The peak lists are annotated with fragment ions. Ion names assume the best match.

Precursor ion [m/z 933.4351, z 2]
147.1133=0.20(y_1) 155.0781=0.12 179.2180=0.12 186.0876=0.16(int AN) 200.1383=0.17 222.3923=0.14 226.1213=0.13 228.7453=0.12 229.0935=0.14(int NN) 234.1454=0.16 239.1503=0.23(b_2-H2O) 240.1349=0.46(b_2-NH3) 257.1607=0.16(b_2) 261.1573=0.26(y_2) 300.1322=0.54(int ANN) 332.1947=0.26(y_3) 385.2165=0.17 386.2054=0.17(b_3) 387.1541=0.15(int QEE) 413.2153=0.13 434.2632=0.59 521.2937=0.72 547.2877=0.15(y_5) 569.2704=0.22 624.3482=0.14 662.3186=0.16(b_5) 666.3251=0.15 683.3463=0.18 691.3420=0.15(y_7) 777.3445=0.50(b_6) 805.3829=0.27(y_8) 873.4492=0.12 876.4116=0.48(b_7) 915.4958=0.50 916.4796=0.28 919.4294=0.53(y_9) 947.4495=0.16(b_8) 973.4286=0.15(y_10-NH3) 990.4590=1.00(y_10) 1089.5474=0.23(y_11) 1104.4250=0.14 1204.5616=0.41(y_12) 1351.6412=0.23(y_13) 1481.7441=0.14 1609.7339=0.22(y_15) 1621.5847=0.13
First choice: KQEEFDVANNGSSQANK
Estimated confidence: 99%
Runners-up: nothing close
Calculated monoisotopic mass: 1864.8551 Da; Precursor mass error: +0.3 ppm; Matched intensity: 62%; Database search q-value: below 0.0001; From protein: Tripeptidyl-peptidase 2 (TPP2, P29144); Protein positions: 152-168; Species: Homo sapiens; Observed mass: 1864.856 Da; Order not shown by the fragments: K1-Q2, G11-S12, S13-Q14

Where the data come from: The sample was sourced from Homo sapiens. Tryptic digests of meningeal cells; about 3 µg peptides on an Ultimate 3000 RSLCnano with in-house C18 column and 140 min gradient, coupled to a Q Exactive HF; data-dependent top-16 acquisition, positive mode, HCD. The sample: material: primary meningeal cells; extract: tryptic digest, total proteome. Cleavage enzyme: trypsin. Spectra were acquired on Q Exactive HF.